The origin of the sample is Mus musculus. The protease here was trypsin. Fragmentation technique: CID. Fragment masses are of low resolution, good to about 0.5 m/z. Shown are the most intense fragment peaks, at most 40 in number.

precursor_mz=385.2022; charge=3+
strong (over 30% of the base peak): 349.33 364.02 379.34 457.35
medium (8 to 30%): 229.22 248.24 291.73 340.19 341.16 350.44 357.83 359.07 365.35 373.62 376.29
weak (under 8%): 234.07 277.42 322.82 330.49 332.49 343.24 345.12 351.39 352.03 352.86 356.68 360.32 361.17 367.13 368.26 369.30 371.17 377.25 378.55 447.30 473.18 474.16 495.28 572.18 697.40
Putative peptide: (tmt)-QHSDPGGAR (confidence 95%)
Formula: C44[13C]4H77N16[15N]O16 | Matched intensity: 55% | Bond coverage: 4 of 8 | Neutral mass: 1152.585 Da | Order taken from the database: Q1-H2, G6-R9
Peak labels:
- 360.32: y4
- 457.35: y5
- 572.18: y6
- 495.28: b2
- 248.24: b2++
- 291.73: b3++
- 697.40: b4
- 349.33: b4++
- 340.19: b4-H2O++
- 229.22: y5++ or y2-NH3
- 379.34: precursor-H2O+++